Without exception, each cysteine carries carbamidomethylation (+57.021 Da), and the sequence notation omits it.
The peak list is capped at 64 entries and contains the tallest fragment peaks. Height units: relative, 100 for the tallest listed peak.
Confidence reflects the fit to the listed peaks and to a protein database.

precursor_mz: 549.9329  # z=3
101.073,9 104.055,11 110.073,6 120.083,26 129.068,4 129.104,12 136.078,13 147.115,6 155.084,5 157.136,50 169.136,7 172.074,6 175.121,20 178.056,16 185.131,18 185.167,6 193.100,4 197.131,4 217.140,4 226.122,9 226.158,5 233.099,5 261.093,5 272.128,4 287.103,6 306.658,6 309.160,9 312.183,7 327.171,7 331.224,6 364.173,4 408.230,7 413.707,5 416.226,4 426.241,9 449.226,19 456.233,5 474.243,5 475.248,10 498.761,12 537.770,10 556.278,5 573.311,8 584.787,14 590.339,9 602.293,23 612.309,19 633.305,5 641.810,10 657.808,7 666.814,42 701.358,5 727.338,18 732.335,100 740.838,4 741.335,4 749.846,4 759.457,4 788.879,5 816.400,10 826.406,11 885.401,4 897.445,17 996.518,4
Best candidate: ALMEENELEEERR
How sure: 99%
Formula: C66H110N20O27S; Precursor mass error: +12.0 ppm; Residues whose order the peaks leave open: N6-E7, L8-E11
Labelled peaks:
  732.335 y11(2+)
  157.136 a2
  666.814 y10(2+)
  602.293 y9(2+)
  175.121 y1
  185.131 b2
  104.055 Imm-M
  537.770 y8(2+)
  657.808 y10-H2O(2+)
  331.224 y2
  233.099 int. ME-CO
  788.879 y12(2+)
  261.093 int. ME
  416.226 y6(2+)
Looks chimeric with: VPGATFQDTNGDVAVDHYHR/4 at m/z 550.52, with b2 197.131, y2 312.183, b5 426.241, y3 475.248, b6 573.311, y4 612.309, y5 727.338, b8 816.400, y6 826.406, y7 897.445, y8 996.518

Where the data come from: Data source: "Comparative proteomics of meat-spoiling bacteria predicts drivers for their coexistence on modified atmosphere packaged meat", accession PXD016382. Conditions of this sample: material: bacterial cells; medium: meat simulation medium; time: exponential growth phase. Enzymatic digestion was performed using trypsin. Acquisition details: instrument Q Exactive HF-X, fragmentation HCD.